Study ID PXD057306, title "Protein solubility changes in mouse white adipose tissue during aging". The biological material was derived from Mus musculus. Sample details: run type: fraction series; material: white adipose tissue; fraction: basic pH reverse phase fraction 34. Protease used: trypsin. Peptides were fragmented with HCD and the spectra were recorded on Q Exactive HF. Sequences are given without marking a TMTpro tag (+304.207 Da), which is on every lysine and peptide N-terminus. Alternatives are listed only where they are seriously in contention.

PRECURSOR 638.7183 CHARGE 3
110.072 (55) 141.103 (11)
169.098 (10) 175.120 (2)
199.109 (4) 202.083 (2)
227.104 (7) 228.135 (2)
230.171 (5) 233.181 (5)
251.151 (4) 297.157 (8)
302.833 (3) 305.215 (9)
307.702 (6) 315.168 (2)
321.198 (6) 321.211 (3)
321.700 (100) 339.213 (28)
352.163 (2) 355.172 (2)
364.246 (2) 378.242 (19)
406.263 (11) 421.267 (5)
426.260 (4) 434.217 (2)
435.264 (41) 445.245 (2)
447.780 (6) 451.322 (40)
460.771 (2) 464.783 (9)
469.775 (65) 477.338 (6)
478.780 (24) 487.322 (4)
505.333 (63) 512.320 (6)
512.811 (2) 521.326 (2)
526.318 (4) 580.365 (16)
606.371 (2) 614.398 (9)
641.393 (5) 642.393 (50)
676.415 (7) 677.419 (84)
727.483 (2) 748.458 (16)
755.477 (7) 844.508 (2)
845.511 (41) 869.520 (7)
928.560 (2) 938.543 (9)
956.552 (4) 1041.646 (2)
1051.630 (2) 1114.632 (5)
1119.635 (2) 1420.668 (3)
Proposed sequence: TVHINSIPAPEK [very high, 99%]
Modifications: only the fixed ones
Calculated mass: 1913.1231 Da
Error: +5.2 ppm
Explained intensity: 89%
Bond coverage: 11 of 11
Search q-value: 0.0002
Organism: Mus musculus
Residues the ladder does not order: none
Peaks accounted for: 110.072 is imm H | 141.103 is internal PA-CO | 169.098 is internal PA | 199.109 is internal PE-CO | 202.083 is internal NS | 227.104 is internal PE | 228.135 is internal IN | 251.151 is internal HI | 297.157 is internal INS-H2O | 305.215 is intact tag | 315.168 is internal INS | 321.700 is b3^2 | 339.213 is y3^2 | 378.242 is b4^2 | 406.263 is b1 | 426.260 is b5-H2O^2 | 435.264 is b5^2 | 451.322 is y1 | 469.775 is b6-H2O^2 | 477.338 is a2 | 478.780 is b6^2 | 487.322 is b2-H2O | 505.333 is b2 | 526.318 is b7-H2O^2 | 580.365 is y2 | 614.398 is a3 | 642.393 is b3 | 677.419 is y3 | 727.483 is a4 | 748.458 is y4 | 755.477 is b4 | 845.511 is y5 | 869.520 is b5 | 928.560 is a6 | 938.543 is b6-H2O | 956.552 is b6 | 1051.630 is b7-H2O